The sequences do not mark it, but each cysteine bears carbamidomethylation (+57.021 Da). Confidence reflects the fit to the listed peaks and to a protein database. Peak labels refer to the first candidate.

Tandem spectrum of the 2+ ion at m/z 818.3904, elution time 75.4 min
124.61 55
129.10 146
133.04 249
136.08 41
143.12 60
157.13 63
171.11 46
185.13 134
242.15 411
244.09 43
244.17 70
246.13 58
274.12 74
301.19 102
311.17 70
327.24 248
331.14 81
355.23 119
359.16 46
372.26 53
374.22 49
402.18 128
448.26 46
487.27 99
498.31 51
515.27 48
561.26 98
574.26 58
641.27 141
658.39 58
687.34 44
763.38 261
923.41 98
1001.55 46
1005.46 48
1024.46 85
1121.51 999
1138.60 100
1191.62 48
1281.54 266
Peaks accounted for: y3 at 374.22 | y6 at 763.38 | y7 at 923.41 | y8 at 1024.46 | y9 at 1121.51 | y9²⁺ at 561.26 | y10 at 1281.54 | y10²⁺ at 641.27 | b2 at 185.13 | b3 at 242.15 | b4 at 355.23 | b5 at 515.27 | a2 at 157.13 | a4 at 327.24 | a5 at 487.27 | int(GL-CO) at 143.12 | int(GL) at 171.11 | int(LC-CO) at 246.13 | int(LC) at 274.12 | int(GLC) at 331.14 | int(AGLC) at 402.18 | imm. C(cam) at 133.04 | imm. Y at 136.08
Candidates, best first:
1. LAGLCPTCPYEQAR | near certain, 99%
Mods: only the fixed ones; Formula: C69H110N20O22S2; Theoretical neutral mass: 1634.7545 Da; Error: +7.2 ppm; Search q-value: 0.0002; Protein match: glutathione transferase (NEMVEDRAFT_v1g236609, A7RT47); Organism: Nematostella vectensis; Precursor neutral mass: 1634.766 Da
Probable co-eluting peptide: KANALHDDLPLFGPK [z=2] - y2 at 244.17 | y3 at 301.19 | b5 at 498.31 | y6 at 658.39 | y10 at 1138.60

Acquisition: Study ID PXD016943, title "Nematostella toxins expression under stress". The sample originates from Nematostella vectensis. Sample conditions: material: whole polyps (3 females pooled); strain: North Carolina population; treatment: control (20 °C, normal conditions). The digest was prepared with trypsin. Acquisition: HCD on Q Exactive.